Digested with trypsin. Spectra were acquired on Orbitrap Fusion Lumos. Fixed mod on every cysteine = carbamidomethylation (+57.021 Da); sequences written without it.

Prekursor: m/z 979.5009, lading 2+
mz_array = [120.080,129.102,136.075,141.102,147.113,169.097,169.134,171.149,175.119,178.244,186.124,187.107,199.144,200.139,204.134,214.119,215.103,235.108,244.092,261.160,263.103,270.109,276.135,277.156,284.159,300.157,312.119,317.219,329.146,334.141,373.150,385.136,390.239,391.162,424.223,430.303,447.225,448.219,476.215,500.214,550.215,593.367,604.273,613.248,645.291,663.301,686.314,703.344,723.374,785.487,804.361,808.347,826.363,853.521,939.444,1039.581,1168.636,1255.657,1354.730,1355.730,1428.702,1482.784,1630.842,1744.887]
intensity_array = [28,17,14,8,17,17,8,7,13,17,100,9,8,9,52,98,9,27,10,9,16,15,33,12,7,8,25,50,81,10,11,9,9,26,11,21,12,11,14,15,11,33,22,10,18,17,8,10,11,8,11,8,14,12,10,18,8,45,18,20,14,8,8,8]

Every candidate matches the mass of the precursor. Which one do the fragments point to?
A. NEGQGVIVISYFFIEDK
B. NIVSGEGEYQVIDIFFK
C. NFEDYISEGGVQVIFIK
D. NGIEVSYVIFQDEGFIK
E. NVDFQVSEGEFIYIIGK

E, which is NVDFQVSEGEFIYIIGK.

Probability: 0.99
Ion assignments: 186.124 is a2+, 214.119 is b2+, 329.146 is b3+, 204.134 is y2+, 317.219 is y3+, 1255.657 is y11+, 276.135 is int FQ, 593.367 is y5+, 120.080 is imm. F, 235.108 is int DF-CO, 391.162 is int DFQ, 312.119 is b3-NH3+, 604.273 is b5+, 430.303 is y4+, 1355.730 is y12+ isotope, 1354.730 is y12+, 1039.581 is y9+, 129.102 is y1-H2O+, 147.113 is y1+, 263.103 is int DF, 136.075 is imm. Y, 476.215 is b4+, 277.156 is int IY, 447.225 is int GEFI, 853.521 is y7+, 448.219 is a4+, 424.223 is int FIY, 334.141 is int GEF, 703.344 is b6+, 261.160 is int FI, 215.103 is int VD, 187.107 is y2-NH3+, 390.239 is int IYI, 686.314 is b6-NH3+, 1168.636 is y10+, 1482.784 is y13+, 1744.887 is y15+